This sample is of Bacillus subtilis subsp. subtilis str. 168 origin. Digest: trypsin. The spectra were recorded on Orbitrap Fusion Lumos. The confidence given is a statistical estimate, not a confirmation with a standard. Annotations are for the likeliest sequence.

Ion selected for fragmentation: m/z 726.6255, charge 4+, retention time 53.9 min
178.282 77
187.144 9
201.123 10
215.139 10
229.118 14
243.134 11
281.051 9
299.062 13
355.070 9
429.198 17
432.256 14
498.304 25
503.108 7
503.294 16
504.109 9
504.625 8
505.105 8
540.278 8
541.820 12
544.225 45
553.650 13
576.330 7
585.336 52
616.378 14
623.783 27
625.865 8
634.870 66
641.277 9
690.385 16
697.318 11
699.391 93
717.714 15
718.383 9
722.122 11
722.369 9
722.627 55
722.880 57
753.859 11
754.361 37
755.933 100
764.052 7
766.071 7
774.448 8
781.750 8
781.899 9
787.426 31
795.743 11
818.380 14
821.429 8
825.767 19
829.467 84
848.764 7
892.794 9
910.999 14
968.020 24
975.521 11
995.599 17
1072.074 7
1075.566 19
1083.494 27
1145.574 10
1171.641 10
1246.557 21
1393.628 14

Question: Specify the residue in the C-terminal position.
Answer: Lysine, written K.

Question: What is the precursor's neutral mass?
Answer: First m/z − 1.00728, then × 4: 2902.473 Da.

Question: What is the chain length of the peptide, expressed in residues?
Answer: Number of residues: 26.

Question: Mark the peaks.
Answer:
* 995.599 = y9
* 498.304 = y9²⁺
* 541.820 = y10²⁺
* 585.336 = y11²⁺
* 634.870 = y12²⁺
* 699.391 = y13²⁺
* 755.933 = y14²⁺
* 829.467 = y15²⁺
* 910.999 = y16²⁺
* 968.020 = y17²⁺
* 1075.566 = y19²⁺
* 787.426 = y21³⁺
* 825.767 = y22³⁺
* 229.118 = b2
* 429.198 = b4
* 544.225 = b5
* 641.277 = b6
* 754.361 = b7
* 1083.494 = b10
* 1246.557 = b11
* 1393.628 = b12
* 576.330 = y11-H2O²⁺
* 625.865 = y12-H2O²⁺
* 690.385 = y13-H2O²⁺
* 201.123 = a2
* 722.122 = precursor-H2O⁴⁺
* 722.369 = precursor-NH3⁴⁺
* 215.139 = LE-CO internal
* 243.134 = LE internal
* 540.278 = PISQN internal

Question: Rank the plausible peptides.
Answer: LDEADPISQNYFLEVSSPGAERPLKK
Confidence: almost certain
Close rivals: none close

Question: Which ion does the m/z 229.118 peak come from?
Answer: m/z 229.118, ion b2, the first 2 residues (LD), charge 1+.

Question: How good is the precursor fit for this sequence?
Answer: theoretical_mz=726.6251; error=+0.6 ppm.